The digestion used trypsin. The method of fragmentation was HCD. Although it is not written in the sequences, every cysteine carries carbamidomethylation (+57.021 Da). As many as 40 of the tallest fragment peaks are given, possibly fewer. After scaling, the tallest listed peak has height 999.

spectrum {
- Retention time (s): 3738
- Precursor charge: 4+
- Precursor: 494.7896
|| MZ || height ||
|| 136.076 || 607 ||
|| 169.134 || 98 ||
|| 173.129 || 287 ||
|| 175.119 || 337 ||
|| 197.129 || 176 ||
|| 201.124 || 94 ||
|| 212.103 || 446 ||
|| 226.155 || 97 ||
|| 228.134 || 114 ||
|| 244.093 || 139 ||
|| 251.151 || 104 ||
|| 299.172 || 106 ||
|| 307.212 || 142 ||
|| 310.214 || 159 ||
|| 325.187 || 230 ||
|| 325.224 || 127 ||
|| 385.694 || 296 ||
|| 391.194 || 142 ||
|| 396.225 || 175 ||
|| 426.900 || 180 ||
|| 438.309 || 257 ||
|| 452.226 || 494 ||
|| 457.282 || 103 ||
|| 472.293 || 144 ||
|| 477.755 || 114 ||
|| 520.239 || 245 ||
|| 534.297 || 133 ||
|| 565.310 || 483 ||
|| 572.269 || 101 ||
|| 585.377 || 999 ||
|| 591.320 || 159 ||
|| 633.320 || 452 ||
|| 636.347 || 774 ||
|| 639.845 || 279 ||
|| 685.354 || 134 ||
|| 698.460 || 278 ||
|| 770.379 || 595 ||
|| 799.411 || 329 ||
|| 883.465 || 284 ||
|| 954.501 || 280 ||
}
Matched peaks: 169.13 int PV-CO, 175.12 y1, 197.13 int PV, 212.10 int PN, 226.16 b2, 228.13 int NL, 251.15 int IH, 299.17 int NLA, 307.21 b3-H2O, 310.21 int PVL, 325.19 int IPN, 325.22 b3, 385.69 y6++, 391.19 y3, 396.23 int PNLA, 426.90 y11+++, 438.31 b4, 457.28 int PVLF, 477.76 y8++, 520.24 y4, 534.30 y9++, 585.38 b5, 591.32 y10++, 633.32 y5, 639.85 y11++, 698.46 b6, 770.38 y6, 883.47 y7, 954.50 y8
Peptide call: KPVLFIPNLAIHLETDR
Confidence: 99%
Matched intensity: 66%
Bonds covered: 14 of 16
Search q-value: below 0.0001
Precursor neutral mass: 1975.129 Da
Order taken from the database: K1-P2, T15-D16
Probably co-isolated: SLQDQLYALYNR (3+, m/z 495.26): 201.12 b2, 452.23 y3, 565.31 y4, 572.27 b5, 636.35 y5, 685.35 b6, 799.41 y6